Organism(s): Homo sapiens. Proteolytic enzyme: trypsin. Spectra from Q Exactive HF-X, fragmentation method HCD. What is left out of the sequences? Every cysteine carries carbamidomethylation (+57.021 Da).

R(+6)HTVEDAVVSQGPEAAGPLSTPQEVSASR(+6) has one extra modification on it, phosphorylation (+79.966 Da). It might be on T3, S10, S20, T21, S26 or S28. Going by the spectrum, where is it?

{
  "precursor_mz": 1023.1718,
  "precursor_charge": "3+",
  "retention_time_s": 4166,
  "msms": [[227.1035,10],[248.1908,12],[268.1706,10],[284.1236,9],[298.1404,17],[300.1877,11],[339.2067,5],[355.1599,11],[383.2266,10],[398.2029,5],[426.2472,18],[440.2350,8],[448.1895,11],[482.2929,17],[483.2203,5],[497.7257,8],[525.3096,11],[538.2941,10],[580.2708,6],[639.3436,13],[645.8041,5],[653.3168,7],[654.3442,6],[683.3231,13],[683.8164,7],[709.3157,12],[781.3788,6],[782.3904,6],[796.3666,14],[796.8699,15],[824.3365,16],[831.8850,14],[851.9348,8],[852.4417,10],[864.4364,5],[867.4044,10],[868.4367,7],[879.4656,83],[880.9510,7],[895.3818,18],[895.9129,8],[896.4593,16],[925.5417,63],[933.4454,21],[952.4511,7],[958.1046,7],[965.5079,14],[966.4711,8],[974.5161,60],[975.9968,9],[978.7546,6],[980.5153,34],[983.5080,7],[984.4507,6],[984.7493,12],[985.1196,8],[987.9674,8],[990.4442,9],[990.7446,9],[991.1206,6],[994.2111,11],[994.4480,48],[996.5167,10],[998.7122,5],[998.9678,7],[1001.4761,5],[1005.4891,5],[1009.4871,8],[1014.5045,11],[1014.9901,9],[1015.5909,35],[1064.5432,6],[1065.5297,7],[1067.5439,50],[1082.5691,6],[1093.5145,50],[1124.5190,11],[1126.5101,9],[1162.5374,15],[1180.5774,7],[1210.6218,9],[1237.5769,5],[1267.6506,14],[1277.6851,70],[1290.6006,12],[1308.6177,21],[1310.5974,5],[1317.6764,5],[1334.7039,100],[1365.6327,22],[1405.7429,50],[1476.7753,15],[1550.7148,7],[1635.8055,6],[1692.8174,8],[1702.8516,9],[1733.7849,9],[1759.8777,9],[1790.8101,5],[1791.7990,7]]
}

The modification must be on T3, not on S10, to fit b7 at 895.3818, b8 at 994.4480 and b9 at 1093.5145. Looking at y10 at 1067.5439, y12 at 1277.6851 and y13 at 1334.7039, the match is with T3, not with S20. Compatible with y10 at 1067.5439, y12 at 1277.6851 and y13 at 1334.7039: T3. Not compatible: T21. Answer: T3 (R(+6)HT(ph)VEDAVVSQGPEAAGPLSTPQEVSASR(+6)).

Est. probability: 99%
Ions assigned:
- internal PE, 227.1035
- y2, 268.1706
- internal GPE, 284.1236
- internal PEA, 298.1404
- b2, 300.1877
- y3, 339.2067
- b5(2+), 355.1599
- b3-H3PO4, 383.2266
- y4, 426.2472
- y8(2+), 440.2350
- b7(2+), 448.1895
- b4-H3PO4, 482.2929
- b8(2+), 497.7257
- y5, 525.3096
- b4, 580.2708
- y12(2+), 639.3436
- b11-H2O(2+), 645.8041
- y6, 654.3442
- b12(2+), 683.3231
- b5, 709.3157
- b14(2+), 796.3666
- b14(2+) M+1, 796.8699
- b6, 824.3365
- b15(2+), 831.8850
- y17(2+), 851.9348
- y17(2+) M+1, 852.4417
- b16(2+), 867.4044
- y8, 879.4656
- b7, 895.3818
- b17(2+), 895.9129
- b8-H3PO4, 896.4593
- y9, 980.5153
- b8, 994.4480
- y10, 1067.5439
- b10-H3PO4, 1082.5691
- b9, 1093.5145
- b10-H2O, 1162.5374
- b11-H3PO4, 1210.6218
- b12-H3PO4, 1267.6506
- y12, 1277.6851
- b11-H2O, 1290.6006
- b11, 1308.6177
- y13-NH3, 1317.6764
- y13, 1334.7039
- b12, 1365.6327
- y14, 1405.7429
- y15, 1476.7753
- b16-H3PO4, 1635.8055
- b17-H3PO4, 1692.8174
- y17, 1702.8516
- b16, 1733.7849
- y18, 1759.8777
- b17, 1790.8101
- b17 M+1, 1791.7990